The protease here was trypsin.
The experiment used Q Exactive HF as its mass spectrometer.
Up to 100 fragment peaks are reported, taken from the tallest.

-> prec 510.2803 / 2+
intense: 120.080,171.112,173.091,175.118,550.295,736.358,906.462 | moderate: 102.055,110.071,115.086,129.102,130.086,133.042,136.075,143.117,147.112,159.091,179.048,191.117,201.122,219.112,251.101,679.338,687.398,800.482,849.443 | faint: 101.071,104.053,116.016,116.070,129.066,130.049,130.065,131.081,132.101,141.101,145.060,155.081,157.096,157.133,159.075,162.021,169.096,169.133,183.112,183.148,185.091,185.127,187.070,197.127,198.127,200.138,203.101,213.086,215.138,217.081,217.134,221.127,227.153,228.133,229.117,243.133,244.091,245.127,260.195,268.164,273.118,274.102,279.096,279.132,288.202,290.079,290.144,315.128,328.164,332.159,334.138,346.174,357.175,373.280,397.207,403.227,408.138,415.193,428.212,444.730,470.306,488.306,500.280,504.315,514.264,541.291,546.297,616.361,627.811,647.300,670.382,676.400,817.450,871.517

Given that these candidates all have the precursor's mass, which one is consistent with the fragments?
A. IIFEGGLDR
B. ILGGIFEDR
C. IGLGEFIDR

C, namely IGLGEFIDR.

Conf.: 0.99
Ions assigned: 175.118 (y1); 290.144 (y2); 403.227 (y3); 550.295 (y4); 679.338 (y5); 736.358 (y6); 849.443 (y7); 906.462 (y8); 171.112 (b2); 273.118 (y2-NH3); 444.730 (y8-H2O 2+); 143.117 (a2); 159.075 (int(GE-CO)); 187.070 (int(GE)); 201.122 (int(ID-CO)); 228.133 (int(GLG)); 229.117 (int(ID)); 334.138 (int(GEF)); 357.175 (int(GLGE)); 102.055 (imm. E); 120.080 (imm. F)